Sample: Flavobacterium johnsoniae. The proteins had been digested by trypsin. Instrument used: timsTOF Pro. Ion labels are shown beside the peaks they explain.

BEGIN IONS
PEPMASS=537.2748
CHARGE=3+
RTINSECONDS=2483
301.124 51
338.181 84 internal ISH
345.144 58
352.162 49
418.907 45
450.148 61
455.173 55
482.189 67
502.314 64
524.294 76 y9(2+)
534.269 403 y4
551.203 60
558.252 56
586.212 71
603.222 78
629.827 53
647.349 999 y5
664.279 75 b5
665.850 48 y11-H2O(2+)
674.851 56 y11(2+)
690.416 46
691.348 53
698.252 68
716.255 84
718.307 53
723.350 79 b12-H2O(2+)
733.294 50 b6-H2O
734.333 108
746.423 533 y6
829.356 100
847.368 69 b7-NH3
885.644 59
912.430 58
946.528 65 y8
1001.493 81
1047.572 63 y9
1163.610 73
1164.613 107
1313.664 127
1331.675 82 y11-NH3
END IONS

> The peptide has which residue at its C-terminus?
Residue: lysine (K).

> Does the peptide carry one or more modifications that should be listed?
No modifications to list.

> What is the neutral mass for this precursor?
Result 1608.803 Da; calc: (m/z − 1.00728) × 3.

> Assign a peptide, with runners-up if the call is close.
FNWDTSLVISHYK
Confidence in the match: 99%

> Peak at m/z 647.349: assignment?
Identity of m/z 647.349: y5 - the last 5 residues (ISHYK), charge 1+.

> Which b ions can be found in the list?
b5.

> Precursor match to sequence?
Calculation gives m/z 537.2718, hence an error of +5.5 ppm.